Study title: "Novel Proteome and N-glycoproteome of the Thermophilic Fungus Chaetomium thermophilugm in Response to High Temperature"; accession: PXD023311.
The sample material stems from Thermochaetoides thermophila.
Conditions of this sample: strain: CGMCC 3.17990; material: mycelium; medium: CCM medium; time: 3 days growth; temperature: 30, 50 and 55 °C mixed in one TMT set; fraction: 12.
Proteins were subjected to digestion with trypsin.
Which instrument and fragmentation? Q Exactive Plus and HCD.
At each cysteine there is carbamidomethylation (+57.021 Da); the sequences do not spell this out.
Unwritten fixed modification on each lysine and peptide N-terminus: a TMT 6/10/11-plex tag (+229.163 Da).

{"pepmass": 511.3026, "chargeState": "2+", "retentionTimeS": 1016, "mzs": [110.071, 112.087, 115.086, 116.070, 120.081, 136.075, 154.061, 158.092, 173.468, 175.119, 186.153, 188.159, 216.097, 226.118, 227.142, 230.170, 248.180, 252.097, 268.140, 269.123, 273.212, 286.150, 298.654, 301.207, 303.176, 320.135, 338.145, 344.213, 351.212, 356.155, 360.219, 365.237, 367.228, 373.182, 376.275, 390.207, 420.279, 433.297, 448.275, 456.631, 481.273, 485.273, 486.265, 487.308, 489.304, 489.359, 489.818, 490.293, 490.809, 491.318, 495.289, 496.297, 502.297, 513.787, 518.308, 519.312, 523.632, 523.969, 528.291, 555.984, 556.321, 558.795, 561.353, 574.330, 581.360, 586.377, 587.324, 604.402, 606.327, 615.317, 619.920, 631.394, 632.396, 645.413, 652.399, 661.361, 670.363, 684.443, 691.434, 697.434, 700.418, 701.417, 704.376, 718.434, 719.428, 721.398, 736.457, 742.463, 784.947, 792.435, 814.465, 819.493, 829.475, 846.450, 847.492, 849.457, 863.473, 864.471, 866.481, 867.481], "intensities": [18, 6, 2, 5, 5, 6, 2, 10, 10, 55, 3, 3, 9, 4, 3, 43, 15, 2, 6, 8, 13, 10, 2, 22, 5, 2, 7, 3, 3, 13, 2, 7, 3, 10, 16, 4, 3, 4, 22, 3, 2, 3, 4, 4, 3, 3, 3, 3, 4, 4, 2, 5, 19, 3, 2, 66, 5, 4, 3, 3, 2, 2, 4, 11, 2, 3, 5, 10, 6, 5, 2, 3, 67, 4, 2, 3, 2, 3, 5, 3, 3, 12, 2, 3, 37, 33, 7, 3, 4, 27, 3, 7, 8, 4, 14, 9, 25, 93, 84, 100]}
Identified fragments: y1 at 175.119; y2 at 303.176; y3 at 390.207; y5 at 574.330; y6 at 721.398; b1 at 301.207; b2 at 448.275; b3 at 519.312; b4 at 632.396; b5 at 719.428; b6 at 847.492; y1-NH3 at 158.092; y2-NH3 at 286.150; y3-NH3 at 373.182; y4-NH3 at 486.265; y5-H2O at 556.321; y6-NH3 at 704.376; b5-H2O at 701.417; b6-H2O at 829.475; a1 at 273.212; a2 at 420.279; a3 at 491.318; a4 at 604.402; a5 at 691.434; a6 at 819.493; parent-H2O 2+ at 502.297; Imm-R-NH3 at 112.087; Imm-F at 120.081; whole tag at 230.170
Peptide call: AFALSQR
Assignment confidence: 99%
PTMs: only the fixed ones
Calculated mass: 1020.5919 Da
Precursor mass error: -1.2 ppm
Bond coverage: 6 of 6
Observed mass: 1020.591 Da